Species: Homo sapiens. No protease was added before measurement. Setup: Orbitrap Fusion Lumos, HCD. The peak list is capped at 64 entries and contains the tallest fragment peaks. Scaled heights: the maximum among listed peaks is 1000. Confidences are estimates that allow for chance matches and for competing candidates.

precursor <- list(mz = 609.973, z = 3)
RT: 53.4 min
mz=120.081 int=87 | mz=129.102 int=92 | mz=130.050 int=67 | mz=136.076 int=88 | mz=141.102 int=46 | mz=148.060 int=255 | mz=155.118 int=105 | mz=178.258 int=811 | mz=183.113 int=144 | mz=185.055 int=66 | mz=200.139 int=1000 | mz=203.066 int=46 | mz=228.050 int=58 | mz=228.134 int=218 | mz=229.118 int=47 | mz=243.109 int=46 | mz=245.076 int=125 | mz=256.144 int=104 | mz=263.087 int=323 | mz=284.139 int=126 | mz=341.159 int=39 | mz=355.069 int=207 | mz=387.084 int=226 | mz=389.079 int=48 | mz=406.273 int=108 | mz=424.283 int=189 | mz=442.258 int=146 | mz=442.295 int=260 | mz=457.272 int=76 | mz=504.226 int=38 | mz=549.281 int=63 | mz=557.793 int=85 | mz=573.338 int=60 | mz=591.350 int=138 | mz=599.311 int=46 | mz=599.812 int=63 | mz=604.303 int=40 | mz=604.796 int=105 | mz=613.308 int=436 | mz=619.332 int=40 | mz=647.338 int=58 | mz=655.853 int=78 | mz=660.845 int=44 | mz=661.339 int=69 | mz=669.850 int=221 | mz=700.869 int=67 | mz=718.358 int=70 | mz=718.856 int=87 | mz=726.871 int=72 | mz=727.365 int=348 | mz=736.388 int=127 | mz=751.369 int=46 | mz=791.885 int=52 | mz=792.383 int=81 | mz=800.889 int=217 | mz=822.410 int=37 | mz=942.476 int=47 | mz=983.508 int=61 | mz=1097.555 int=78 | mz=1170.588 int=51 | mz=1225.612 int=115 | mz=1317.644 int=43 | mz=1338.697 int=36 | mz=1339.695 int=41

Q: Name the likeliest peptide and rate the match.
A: NLPWGYKHTLNQIDE
Reliability: confident

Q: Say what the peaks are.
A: 148.060 [y1] | 263.087 [y2] | 504.226 [y4] | 1317.644 [y11] | 800.889 [y13 2+] | 228.134 [b2] | 1097.555 [b9] | 549.281 [b9 2+] | 726.871 [b12 2+] | 130.050 [y1-H2O] | 245.076 [y2-H2O] | 791.885 [y13-H2O 2+] | 792.383 [y13-NH3 2+] | 718.358 [b12-NH3 2+] | 200.139 [a2] | 341.159 [int(PWG)] | 136.076 [imm Y] | 718.856 [b12-NH3 2+ isotope]

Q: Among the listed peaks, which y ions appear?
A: y1, y2, y4, y11 and y13.

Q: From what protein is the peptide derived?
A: Alpha-2-HS-glycoprotein (AHSG, P02765), residues 51 to 65.